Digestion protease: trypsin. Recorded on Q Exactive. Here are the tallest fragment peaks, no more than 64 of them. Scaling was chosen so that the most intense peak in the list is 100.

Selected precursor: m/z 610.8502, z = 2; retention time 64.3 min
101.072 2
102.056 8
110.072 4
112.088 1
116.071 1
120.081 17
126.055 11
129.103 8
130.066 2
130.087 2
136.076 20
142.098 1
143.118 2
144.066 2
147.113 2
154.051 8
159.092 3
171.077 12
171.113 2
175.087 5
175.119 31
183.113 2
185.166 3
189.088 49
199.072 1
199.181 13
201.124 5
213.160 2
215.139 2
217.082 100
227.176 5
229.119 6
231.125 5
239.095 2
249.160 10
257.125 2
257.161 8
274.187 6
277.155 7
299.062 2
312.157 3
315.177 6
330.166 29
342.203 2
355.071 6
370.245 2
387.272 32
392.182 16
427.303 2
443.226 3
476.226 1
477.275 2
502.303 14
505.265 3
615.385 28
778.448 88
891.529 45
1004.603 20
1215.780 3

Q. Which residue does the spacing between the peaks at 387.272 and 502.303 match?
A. The gap amounts to 115.031; the matching residue is aspartate (D) at residue mass 115.027.

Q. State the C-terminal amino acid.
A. R (arginine).

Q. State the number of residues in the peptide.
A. Its length is 10 residues.

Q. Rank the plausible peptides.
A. SELLYLDIVR, almost certain, 98%

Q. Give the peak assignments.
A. imm. E 102.056, imm. R-17 112.088, imm. Y 136.076, y1 175.119, int IV-28 185.166, a2 189.088, b2-18 199.072, int LL-28 199.181, int LD-28 201.124, int IV 213.160, b2 217.082, int LL 227.176, int LD 229.119, int LY-28 249.160, y2-17 257.161, y2 274.187, int LY 277.155, b3-18 312.157, b3 330.166, int LDI 342.203, y3-17 370.245, y3 387.272, int YLD 392.182, y4 502.303, int LYLD 505.265, y5 615.385, y6 778.448, y7 891.529

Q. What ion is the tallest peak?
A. The ion b2 accounts for m/z 217.082: the first 2 residues (SE), charge 1+.

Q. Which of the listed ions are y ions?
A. y1, y2, y3, y4, y5, y6 and y7.

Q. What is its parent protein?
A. Na/Pi cotransporter family protein (FUT82_07200, A0AAE6M8L8, Treponema phagedenis), residues 524 to 533; it is shared, with other genes numbering 3.

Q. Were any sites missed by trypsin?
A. Zero.